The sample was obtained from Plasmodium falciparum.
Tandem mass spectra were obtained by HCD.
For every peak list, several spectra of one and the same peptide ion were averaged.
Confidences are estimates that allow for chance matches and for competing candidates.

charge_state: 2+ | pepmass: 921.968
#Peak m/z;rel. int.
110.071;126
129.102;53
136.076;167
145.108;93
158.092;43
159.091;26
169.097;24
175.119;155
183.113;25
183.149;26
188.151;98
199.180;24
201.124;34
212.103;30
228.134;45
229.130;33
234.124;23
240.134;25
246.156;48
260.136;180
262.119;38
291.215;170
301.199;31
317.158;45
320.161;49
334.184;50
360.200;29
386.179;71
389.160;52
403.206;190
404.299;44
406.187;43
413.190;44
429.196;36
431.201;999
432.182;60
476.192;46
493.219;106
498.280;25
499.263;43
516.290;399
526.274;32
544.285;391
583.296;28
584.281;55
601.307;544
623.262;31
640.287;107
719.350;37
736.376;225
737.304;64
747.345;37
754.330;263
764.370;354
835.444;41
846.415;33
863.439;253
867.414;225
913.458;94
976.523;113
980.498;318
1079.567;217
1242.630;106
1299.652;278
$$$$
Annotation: 431.20 = b3; 601.31 = b5; 516.29 = a4; 544.29 = b4; 764.37 = b6; 980.50 = y8; 1299.65 = y11; 754.33 = y6; 863.44 = b7; 736.38 = a6; 867.41 = y7; 1079.57 = y9; 403.21 = a3; 260.14 = b1; 136.08 = imm Y; 175.12 = y1; 976.52 = b8; 640.29 = y5; 1242.63 = y10; 493.22 = y4; 913.46 = prec-NH3(2+); 145.11 = cleaved tag; 737.30 = y6-NH3; 584.28 = b5-NH3; 389.16 = y3-NH3; 320.16 = internal-GYV; 246.16 = y2; 476.19 = y4-NH3; 317.16 = b2; 228.13 = internal-NL; 413.19 = b3-H2O; 158.09 = y1-NH3; 406.19 = y3; 835.44 = a7; 262.12 = internal-NF; 747.35 = b6-NH3; 229.13 = y2-NH3; 846.42 = b7-NH3; 526.27 = b4-H2O; 623.26 = y5-NH3; 583.30 = b5-H2O; 234.12 = internal-NF-CO
Interpretation: (itraq4)-DGNLGYVLINFSC(cam)AR (0.99)
PTMs: an iTRAQ 4-plex tag on the N-terminus and carbamidomethylation on C13
Calculated monoisotopic mass: 1841.9216 Da
Backbone bonds with an ion: 14 of 14
Stretches of unproven order: none